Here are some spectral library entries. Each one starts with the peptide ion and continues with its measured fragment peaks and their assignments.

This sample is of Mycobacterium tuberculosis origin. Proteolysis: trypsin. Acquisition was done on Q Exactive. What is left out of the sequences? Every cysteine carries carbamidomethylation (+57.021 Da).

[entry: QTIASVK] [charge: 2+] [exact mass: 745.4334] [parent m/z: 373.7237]
mz,intensity,ion
101.220,76,
129.066,127,
129.102,326,y1-H2O
130.086,238,y1-NH3
140.070,184,
141.065,201,
147.114,446,y1
155.697,67,
158.092,120,
159.076,140,
174.979,72,
175.118,648,
184.108,105,
187.072,151,
194.092,75,
199.180,122,
212.102,150,b2-H2O
213.947,516,
239.087,80,
246.183,105,y2
269.161,68,
274.189,108,
285.008,509,
287.006,999,
298.175,83,
301.059,86,
304.156,79,
305.006,119,
333.215,114,y3
338.501,77,
355.073,562,
357.069,793,
387.269,85,
404.254,338,y4
465.239,146,
488.274,133,
492.671,70,
517.333,130,y5
519.284,131,
553.064,75,
559.317,228,
641.541,71,
How sure: very high, 99%

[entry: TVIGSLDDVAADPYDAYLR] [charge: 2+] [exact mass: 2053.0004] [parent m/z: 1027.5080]
mz,intensity,ion
149.739,36,
171.077,48,
171.113,43,int. IG
173.127,291,a2
175.119,227,y1
197.129,70,
201.123,322,b2
215.138,61,
225.099,66,
240.134,89,int. IGS-H2O
258.142,102,int. IGS
272.172,57,
288.201,65,y2
296.200,55,b3-H2O
305.000,125,
343.237,87,
344.147,50,int. LDD
353.219,44,b4-H2O
373.168,52,int. GSLD
485.173,69,
496.259,50,
522.308,296,y4
523.296,63,
601.273,60,
691.876,46,
720.352,42,
819.369,50,
897.436,999,y7
906.975,47,
927.370,51,
1012.457,156,y8
1040.487,51,
1076.566,47,
1083.501,138,y9
1154.548,377,y10
1155.516,167,
1197.577,65,
1253.617,108,y11
1368.613,68,
1468.693,69,
1483.671,162,y13
1484.653,92,
1596.749,62,y14
1597.777,66,
1740.831,61,y16
1741.767,61,
How sure: very high, 99%